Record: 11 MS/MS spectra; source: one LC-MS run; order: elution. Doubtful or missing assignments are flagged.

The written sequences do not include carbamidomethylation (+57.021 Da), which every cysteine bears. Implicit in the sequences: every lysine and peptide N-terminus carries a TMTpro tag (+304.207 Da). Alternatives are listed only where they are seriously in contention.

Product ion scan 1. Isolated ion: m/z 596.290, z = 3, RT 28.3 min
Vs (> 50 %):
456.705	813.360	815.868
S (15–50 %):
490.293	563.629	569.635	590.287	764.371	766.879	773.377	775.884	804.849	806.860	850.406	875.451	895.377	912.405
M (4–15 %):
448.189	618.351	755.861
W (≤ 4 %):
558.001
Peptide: GQQQEPGRY(ph)PSR, 90%
Calculated monoisotopic mass: 1785.8484 Da; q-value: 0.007; Precursor neutral mass: 1785.848 Da
Matched peaks: 912.405 is y7 | 456.705 is y7^2+ | 490.293 is b2 +GQ | 618.351 is b3 +Q | 875.451 is b5 +QE | 895.377 is y7-17 | 448.189 is y7-17^2+ | 563.629 is p-98^3+ | 590.287 is p-18^3+

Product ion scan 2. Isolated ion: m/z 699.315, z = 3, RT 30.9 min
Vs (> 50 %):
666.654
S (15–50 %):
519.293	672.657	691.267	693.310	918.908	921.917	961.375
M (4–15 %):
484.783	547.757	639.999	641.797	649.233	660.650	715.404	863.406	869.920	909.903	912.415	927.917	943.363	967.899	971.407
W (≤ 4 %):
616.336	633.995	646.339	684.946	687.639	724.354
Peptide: SHSVPRS(ph)PSQGSY(ph)SR, 85%
Calculated monoisotopic mass: 2094.9210 Da; Precursor neutral mass: 2094.923 Da
Matched peaks: 649.233 is y5 | 961.375 is y8 +PSQ | 691.267 is y11^2+ +PRS(ph) | 616.336 is b3 +SHS | 715.404 is b4 +V | 484.783 is b6^2+ +PR | 724.354 is b10^2+ | 943.363 is y8-18 | 519.293 is b7-98^2+ | 912.415 is b14-98^2+ | 666.654 is p-98^3+ | 693.310 is p-18^3+

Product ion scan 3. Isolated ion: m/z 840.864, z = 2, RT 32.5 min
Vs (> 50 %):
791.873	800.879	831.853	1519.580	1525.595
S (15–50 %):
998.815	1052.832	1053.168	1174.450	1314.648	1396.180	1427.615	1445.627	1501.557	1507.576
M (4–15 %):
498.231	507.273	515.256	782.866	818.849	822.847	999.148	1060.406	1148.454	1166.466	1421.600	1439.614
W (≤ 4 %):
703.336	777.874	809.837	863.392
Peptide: SDNNY(ph)STPNER, 90%
Calculated monoisotopic mass: 1679.7113 Da; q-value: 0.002; Precursor neutral mass: 1679.713 Da
Matched peaks: 515.256 is y4 | 703.336 is y6 +ST | 1060.406 is y8 +NY(ph) | 1174.450 is y9 +N | 507.273 is b2 +SD | 1166.466 is b7 | 498.231 is y4-17 | 1148.454 is b7-18 | 791.873 is p-98^2+ | 831.853 is p-18^2+

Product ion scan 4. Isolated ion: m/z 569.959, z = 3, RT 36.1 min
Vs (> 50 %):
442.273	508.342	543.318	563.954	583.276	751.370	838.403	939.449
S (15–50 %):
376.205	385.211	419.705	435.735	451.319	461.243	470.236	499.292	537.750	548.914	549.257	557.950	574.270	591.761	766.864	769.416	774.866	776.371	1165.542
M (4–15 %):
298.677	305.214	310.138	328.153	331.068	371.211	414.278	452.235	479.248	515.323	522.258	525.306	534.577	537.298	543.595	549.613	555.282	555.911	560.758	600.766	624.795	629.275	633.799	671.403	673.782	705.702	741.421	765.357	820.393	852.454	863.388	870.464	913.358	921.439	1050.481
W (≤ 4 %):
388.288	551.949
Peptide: HTPETSY(ph)GK, 99%
Calculated monoisotopic mass: 1706.8526 Da; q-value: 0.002; Precursor neutral mass: 1706.855 Da
Matched peaks: 451.319 is y1 +K | 508.342 is y2 +G | 751.370 is y3 +Y(ph) | 838.403 is y4 +S | 419.705 is y4^2+ | 939.449 is y5 +T | 1165.542 is y7 +PE | 583.276 is y7^2+ | 633.799 is y8^2+ +T | 442.273 is b1 +H | 543.318 is b2 +T | 769.416 is b4 +PE | 385.211 is b4^2+ | 870.464 is b5 +T | 435.735 is b5^2+ | 479.248 is b6^2+ +S | 600.766 is b7^2+ +Y(ph) | 629.275 is b8^2+ +G | 820.393 is y4-18 | 921.439 is y5-18 | 1050.481 is y6-18 | 574.270 is y7-18^2+ | 624.795 is y8-18^2+ | 525.306 is b2-18 | 376.205 is b4-18^2+ | 852.454 is b5-18 | 591.761 is b7-18^2+ | 414.278 is a1 | 515.323 is a2 | 741.421 is a4 | 537.298 is p-98^3+ | 563.954 is p-18^3+ | 310.138 is TPE-18 internal | 328.153 is TPE internal | 331.068 is SY(ph) internal | 305.214 is tag ion

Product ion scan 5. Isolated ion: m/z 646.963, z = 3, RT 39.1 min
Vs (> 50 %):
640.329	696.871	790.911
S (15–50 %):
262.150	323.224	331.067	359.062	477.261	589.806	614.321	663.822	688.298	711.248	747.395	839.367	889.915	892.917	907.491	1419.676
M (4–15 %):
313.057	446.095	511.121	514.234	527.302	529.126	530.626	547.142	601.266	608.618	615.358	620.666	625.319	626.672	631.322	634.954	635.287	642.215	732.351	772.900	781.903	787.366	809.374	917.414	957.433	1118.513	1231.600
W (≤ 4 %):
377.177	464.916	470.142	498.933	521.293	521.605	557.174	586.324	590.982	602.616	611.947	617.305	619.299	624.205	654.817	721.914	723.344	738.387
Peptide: DY(ph)STLTSVSSHDSR, 70% / DYSTLTS(ph)VSSHDSR, 5%
Positional isomers that this scan does not fully resolve.
Precursor neutral mass: 1937.867 Da
Matched peaks (top candidate): 262.150 is y2 +SR | 377.177 is y3 +D | 514.234 is y4 +H | 601.266 is y5 +S | 688.298 is y6 +S | 787.366 is y7 +V | 839.367 is b12^2+ | 957.433 is y9-18

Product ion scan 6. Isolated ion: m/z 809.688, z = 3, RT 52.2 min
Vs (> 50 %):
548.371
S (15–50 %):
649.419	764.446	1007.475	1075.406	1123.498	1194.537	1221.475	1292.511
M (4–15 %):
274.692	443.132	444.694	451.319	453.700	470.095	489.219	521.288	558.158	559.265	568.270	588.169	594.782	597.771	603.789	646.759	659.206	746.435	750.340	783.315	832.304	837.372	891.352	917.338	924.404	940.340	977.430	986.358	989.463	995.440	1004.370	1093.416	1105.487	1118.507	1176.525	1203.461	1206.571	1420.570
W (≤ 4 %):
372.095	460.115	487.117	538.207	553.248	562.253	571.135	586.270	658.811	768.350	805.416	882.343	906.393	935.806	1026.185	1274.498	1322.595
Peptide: TDSCS(ph)SAQAQY(ph)DTPK, 50% / TDS(ph)CSSAQAQY(ph)DTPK, 35% / T(ph)DSCSSAQAQY(ph)DTPK, 5%
Positional isomers that this scan does not fully resolve.
Precursor neutral mass: 2426.042 Da
Matched peaks (top candidate): 451.319 is y1 +K | 548.371 is y2 +P | 274.692 is y2^2+ | 649.419 is y3 +T | 764.446 is y4 +D | 1007.475 is y5 +Y(ph) | 568.270 is y6^2+ +Q | 1206.571 is y7 +A | 603.789 is y7^2+ | 521.288 is b2 +TD | 768.350 is b4 +SC | 1093.416 is b7 +S(ph)SA | 1221.475 is b8 +Q | 1292.511 is b9 +A | 1420.570 is b10 +Q | 746.435 is y4-18 | 989.463 is y5-18 | 1118.507 is y6-17 | 559.265 is y6-18^2+ | 594.782 is y7-18^2+ | 658.811 is y8-18^2+ | 750.340 is b4-18 | 837.372 is b5-98 | 917.338 is b5-18 | 924.404 is b6-98 | 1004.370 is b6-18 | 995.440 is b7-98 | 1075.406 is b7-18 | 1123.498 is b8-98 | 1203.461 is b8-18 | 1194.537 is b9-98 | 1274.498 is b9-18 | 1322.595 is b10-98 | 372.095 is QY(ph) internal | 443.132 is AQY(ph) internal | 558.158 is AQY(ph)D internal | 588.169 is QY(ph)DT internal

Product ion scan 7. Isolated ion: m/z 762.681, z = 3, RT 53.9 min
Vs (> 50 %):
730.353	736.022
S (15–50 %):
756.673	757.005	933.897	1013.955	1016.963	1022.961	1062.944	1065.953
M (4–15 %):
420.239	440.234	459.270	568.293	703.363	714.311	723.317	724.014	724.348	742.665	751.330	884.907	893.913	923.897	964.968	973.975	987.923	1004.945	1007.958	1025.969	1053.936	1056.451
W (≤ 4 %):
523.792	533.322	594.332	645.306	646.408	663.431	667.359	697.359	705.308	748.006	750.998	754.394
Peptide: DILDREY(ph)Y(ph)SVQQHR, 60% / DILDREY(ph)YS(ph)VQQHR, 30% / DILDREYY(ph)S(ph)VQQHR, 5%
Positional isomers that this scan does not fully resolve.
Precursor neutral mass: 2285.021 Da
Matched peaks (top candidate): 440.234 is y3 +QHR | 568.293 is y4 +Q | 667.359 is y5 +V | 754.394 is y6 +S | 933.897 is y13^2+ | 420.239 is b1 +D | 533.322 is b2 +I | 646.408 is b3 +L | 459.270 is b5^2+ +DR | 523.792 is b6^2+ +E | 645.306 is b7^2+ +Y(ph) | 923.897 is b11^2+ | 987.923 is b12^2+ +Q | 1056.451 is b13^2+ +H | 756.673 is p-18^3+ | 757.005 is p-17^3+

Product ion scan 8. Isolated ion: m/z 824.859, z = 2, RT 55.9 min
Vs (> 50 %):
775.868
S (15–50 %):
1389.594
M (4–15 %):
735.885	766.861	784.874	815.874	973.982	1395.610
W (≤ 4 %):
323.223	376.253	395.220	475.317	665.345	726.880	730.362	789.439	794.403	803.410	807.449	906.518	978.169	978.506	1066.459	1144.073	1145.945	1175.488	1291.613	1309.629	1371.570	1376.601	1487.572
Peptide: AVCSTY(ph)LQS(ph)R, 65% / AVCS(ph)TYLQS(ph)R, 10% / AVCST(ph)YLQS(ph)R, 5%
Positional isomers that this scan does not fully resolve.
Precursor neutral mass: 1647.703 Da
Matched peaks (top candidate): 376.253 is b1 +A | 475.317 is b2 +V | 1066.459 is b6 | 1175.488 is y9-98 | 1376.601 is b9-98 | 775.868 is p-98^2+

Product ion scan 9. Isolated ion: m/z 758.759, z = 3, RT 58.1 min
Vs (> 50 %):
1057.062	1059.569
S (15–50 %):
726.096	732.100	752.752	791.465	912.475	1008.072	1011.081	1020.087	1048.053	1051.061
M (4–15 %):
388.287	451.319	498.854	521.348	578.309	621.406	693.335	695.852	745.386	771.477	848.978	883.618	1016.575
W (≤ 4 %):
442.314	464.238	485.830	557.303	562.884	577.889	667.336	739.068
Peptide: SADDTY(ph)LQLKK, 98%
Calculated monoisotopic mass: 2273.2490 Da; Precursor neutral mass: 2273.255 Da
Matched peaks: 451.319 is y1 +K | 883.618 is y2 +K | 442.314 is y2^2+ | 498.854 is y3^2+ +L | 562.884 is y4^2+ +Q | 791.465 is y7^2+ +TY(ph)L | 848.978 is y8^2+ +D | 578.309 is b3 +SAD | 693.335 is b4 +D | 912.475 is b10^2+ | 726.096 is p-98^3+ | 752.752 is p-18^3+

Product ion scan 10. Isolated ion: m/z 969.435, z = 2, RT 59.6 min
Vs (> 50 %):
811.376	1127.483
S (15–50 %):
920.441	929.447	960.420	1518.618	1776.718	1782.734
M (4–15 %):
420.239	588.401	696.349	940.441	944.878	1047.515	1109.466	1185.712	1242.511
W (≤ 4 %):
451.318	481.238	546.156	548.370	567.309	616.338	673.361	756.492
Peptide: DFEDPY(ph)NGPGSSLR, 90%
Calculated monoisotopic mass: 1936.8529 Da; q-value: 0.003; Precursor neutral mass: 1936.855 Da
Matched peaks: 616.338 is y6 | 673.361 is y7 +G | 1127.483 is y10 +PY(ph)N | 1242.511 is y11 +D | 1518.618 is y13 +FE | 420.239 is b1 +D | 567.309 is b2 +F | 696.349 is b3 +E | 811.376 is b4 +D | 1109.466 is y10-18 | 920.441 is p-98^2+ | 960.420 is p-18^2+

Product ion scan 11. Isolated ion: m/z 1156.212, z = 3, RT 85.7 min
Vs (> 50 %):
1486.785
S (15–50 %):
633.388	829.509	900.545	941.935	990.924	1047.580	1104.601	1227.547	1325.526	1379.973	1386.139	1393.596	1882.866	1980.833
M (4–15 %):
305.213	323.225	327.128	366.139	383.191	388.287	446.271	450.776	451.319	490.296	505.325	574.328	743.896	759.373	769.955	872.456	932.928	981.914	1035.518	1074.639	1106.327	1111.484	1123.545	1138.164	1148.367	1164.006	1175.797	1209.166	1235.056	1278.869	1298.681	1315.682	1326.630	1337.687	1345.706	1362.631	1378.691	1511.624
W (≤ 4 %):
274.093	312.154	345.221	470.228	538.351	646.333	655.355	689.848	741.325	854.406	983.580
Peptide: TVQPVAM(ox)GPDGLPVDASSVS(ph)NNY(ph)IQTLGR, 90%
Calculated monoisotopic mass: 3465.6213 Da; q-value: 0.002; Precursor neutral mass: 3465.614 Da
Matched peaks: 345.221 is y3 +LGR | 446.271 is y4 +T | 574.328 is y5 +Q | 1325.526 is y10 | 1511.624 is y12 +SV | 1980.833 is y17 | 990.924 is y17^2+ | 505.325 is b2 +TV | 633.388 is b3 +Q | 829.509 is b5 +PV | 900.545 is b6 +A | 1047.580 is b7 +M(ox) | 1104.601 is b8 +G | 1486.785 is b12 | 1227.547 is y10-98 | 1882.866 is y17-98 | 941.935 is y17-98^2+ | 981.914 is y17-18^2+ | 1235.056 is y23-98^2+ | 983.580 is b7-64 | 1123.545 is p-98^3+ | 312.154 is PVD internal | 327.128 is GPDG internal | 383.191 is PDGL internal | 305.213 is tag ion

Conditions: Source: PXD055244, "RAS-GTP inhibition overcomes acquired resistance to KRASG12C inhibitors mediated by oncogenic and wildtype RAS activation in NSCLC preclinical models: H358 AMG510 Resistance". The specimen is from Homo sapiens. Recorded for this sample: strain: NCI-H358; material: cells; mixed: parental and AMG510-resistant cells, untreated or AMG510-treated, 3 replicates each. Enzymatic digestion was performed using trypsin. Source instrument: Q Exactive.